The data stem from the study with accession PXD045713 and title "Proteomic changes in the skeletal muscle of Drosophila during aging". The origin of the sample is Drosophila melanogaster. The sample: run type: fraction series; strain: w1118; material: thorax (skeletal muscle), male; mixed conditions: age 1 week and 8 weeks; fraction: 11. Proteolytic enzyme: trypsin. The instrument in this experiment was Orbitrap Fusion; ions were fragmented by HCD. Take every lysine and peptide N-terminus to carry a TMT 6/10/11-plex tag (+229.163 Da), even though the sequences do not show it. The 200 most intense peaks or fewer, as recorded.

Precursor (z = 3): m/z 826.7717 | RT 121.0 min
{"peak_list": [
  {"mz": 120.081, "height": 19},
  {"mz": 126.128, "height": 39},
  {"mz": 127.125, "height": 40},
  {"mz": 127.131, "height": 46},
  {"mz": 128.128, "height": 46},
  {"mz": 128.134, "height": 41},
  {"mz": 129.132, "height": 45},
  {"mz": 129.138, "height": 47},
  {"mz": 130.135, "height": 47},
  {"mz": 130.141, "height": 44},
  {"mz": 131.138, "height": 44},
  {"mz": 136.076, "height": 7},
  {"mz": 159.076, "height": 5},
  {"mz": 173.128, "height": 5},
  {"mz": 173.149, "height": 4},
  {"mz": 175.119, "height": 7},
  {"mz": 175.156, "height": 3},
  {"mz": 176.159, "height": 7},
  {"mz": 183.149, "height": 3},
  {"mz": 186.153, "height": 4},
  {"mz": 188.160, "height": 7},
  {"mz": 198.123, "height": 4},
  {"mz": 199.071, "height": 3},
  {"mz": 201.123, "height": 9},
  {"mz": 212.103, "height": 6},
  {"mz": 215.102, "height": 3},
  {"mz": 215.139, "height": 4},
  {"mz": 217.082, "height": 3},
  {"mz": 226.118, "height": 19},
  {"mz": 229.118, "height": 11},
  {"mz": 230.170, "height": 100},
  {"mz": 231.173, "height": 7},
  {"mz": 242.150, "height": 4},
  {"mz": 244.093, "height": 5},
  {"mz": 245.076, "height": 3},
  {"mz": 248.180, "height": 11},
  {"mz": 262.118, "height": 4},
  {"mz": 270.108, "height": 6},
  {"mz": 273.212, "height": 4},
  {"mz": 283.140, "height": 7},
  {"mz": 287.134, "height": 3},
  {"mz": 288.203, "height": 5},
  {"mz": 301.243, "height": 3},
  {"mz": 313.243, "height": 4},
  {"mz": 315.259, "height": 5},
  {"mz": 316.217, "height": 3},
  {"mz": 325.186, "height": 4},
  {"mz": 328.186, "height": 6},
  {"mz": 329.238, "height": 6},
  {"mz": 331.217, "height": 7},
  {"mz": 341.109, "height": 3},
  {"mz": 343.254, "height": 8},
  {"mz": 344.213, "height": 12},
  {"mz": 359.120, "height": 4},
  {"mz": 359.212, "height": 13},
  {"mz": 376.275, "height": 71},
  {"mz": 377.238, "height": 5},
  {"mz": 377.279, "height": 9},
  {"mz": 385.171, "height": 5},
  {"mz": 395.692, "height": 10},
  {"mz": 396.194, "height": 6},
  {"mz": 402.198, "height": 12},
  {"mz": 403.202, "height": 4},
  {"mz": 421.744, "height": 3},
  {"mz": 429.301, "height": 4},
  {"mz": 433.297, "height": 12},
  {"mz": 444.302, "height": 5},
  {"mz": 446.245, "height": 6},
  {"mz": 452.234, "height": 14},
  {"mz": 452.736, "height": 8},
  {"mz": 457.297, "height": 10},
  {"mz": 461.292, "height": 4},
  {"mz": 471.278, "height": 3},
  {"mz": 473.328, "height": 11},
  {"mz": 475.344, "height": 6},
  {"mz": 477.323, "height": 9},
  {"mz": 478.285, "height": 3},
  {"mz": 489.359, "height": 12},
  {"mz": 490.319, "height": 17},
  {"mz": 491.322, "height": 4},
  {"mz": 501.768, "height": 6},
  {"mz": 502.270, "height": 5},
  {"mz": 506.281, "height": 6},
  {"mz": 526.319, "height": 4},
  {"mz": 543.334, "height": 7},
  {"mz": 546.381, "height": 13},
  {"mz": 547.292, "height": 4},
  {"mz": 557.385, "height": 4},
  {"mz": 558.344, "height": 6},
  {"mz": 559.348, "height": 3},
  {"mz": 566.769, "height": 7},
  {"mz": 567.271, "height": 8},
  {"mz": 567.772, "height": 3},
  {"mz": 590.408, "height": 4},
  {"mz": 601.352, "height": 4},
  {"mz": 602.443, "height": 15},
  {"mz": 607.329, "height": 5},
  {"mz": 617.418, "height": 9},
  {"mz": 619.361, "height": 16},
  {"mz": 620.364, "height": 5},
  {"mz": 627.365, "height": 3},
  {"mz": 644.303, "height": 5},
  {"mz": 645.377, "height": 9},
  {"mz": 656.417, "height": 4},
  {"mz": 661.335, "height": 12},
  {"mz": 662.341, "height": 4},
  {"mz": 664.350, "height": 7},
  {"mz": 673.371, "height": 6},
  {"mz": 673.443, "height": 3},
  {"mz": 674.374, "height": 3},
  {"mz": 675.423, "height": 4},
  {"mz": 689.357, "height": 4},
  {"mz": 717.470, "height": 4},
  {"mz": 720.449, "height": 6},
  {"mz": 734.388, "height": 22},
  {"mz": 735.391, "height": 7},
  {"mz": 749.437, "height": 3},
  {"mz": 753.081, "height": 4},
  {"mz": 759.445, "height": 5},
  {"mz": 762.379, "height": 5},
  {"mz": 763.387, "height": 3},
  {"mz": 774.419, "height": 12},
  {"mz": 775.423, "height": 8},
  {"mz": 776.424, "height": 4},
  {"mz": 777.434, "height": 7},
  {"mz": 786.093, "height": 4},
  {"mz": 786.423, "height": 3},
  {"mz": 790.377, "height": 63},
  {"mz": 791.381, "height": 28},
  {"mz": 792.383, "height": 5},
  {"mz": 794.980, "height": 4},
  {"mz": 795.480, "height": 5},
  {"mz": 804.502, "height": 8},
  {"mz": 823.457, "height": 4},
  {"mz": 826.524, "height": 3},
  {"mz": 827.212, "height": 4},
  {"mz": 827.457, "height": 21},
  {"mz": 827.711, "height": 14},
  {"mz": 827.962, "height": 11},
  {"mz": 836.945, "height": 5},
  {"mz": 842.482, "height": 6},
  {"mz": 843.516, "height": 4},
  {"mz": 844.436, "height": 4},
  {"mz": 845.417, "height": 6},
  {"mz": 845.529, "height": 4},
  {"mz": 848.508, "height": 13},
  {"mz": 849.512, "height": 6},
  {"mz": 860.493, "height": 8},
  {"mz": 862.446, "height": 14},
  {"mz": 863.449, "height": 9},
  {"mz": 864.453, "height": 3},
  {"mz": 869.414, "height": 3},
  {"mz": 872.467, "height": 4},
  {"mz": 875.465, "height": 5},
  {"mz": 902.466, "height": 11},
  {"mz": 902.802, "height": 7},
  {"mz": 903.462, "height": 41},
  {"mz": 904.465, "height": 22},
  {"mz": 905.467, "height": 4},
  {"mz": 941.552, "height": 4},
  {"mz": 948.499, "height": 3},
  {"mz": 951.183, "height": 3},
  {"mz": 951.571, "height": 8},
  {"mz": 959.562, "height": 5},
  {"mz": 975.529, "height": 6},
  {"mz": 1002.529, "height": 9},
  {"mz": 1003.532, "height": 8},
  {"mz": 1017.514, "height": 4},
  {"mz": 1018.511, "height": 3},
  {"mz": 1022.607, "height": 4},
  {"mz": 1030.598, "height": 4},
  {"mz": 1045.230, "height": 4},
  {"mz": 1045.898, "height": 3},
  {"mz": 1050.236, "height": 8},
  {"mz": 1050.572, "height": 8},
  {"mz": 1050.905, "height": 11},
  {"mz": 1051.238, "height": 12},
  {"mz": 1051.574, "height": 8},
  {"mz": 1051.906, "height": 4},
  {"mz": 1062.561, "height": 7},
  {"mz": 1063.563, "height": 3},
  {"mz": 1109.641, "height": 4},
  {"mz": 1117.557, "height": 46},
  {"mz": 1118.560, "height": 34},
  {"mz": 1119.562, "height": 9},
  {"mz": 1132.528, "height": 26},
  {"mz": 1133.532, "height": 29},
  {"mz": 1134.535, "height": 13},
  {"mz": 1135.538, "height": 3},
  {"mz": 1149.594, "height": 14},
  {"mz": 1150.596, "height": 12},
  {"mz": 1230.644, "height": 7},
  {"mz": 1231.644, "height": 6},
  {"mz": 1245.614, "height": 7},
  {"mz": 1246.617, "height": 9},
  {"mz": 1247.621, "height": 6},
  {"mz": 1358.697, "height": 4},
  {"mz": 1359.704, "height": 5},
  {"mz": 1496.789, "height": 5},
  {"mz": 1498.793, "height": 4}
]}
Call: SETNELVDLVSSLQDENK
Probability correct: 99%
PTMs: only the fixed ones
Molecular formula: C99[13C]8H178N24[15N]2O40
Theoretical neutral mass: 2477.2903 Da
Error: +1.2 ppm
Intensity explained: 54%
Bonds covered: 16 of 17
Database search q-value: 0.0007
Protein: RILP-like protein homolog (Rilpl, O76878)
Measured neutral mass: 2477.293 Da
Fragment annotation:
  126.128 reporter
  127.125 reporter
  127.131 reporter
  128.128 reporter
  128.134 reporter
  129.132 reporter
  129.138 reporter
  130.135 reporter
  130.141 reporter
  131.138 reporter
  230.170 tag ion
  231.173 tag ion iso1
  328.186 int LVD
  341.109 int DEN-H2O
  359.120 int DEN
  376.275 y1
  377.279 y1 iso1
  446.245 b2
  490.319 y2
  491.322 y2 iso1
  547.292 b3
  601.352 y3-H2O
  619.361 y3
  620.364 y3 iso1
  644.303 b4-NH3
  661.335 b4
  662.341 b4 iso1
  734.388 y4
  735.391 y4 iso1
  762.379 a5
  763.387 a5 iso1
  790.377 b5
  791.381 b5 iso1
  792.383 b5 iso2
  844.436 y5-H2O
  845.417 y5-NH3
  862.446 y5
  863.449 y5 iso1
  864.453 y5 iso2
  875.465 a6
  903.462 b6
  904.465 b6 iso1
  905.467 b6 iso2
  975.529 y6
  1002.529 b7
  1003.532 b7 iso1
  1062.561 y7
  1063.563 y7 iso1
  1117.557 b8
  1118.560 b8 iso1
  1119.562 b8 iso2
  1149.594 y8
  1150.596 y8 iso1
  1230.644 b9
  1231.644 b9 iso1